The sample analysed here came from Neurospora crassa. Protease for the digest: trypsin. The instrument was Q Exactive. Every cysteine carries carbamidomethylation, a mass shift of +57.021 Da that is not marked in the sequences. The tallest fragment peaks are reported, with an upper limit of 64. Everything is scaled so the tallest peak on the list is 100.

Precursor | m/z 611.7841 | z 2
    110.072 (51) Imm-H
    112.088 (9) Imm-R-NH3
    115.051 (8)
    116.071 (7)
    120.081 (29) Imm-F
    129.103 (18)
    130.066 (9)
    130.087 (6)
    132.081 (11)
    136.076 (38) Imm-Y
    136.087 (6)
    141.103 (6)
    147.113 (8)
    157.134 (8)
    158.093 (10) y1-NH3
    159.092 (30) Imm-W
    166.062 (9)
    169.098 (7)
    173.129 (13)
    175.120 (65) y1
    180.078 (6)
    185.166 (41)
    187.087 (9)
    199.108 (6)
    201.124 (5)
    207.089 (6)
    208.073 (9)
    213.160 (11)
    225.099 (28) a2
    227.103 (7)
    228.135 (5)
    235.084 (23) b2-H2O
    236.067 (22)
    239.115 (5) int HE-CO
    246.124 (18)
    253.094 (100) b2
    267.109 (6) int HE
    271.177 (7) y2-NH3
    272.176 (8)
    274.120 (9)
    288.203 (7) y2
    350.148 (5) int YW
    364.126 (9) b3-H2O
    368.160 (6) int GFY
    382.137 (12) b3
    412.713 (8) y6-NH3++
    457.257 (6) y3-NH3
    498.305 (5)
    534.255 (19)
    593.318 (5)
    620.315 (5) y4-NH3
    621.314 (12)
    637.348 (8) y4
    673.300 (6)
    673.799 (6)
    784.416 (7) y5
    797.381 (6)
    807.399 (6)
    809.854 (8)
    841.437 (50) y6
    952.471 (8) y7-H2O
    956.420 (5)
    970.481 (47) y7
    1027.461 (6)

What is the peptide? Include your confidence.
DHEGFYWIR (confidence 99%)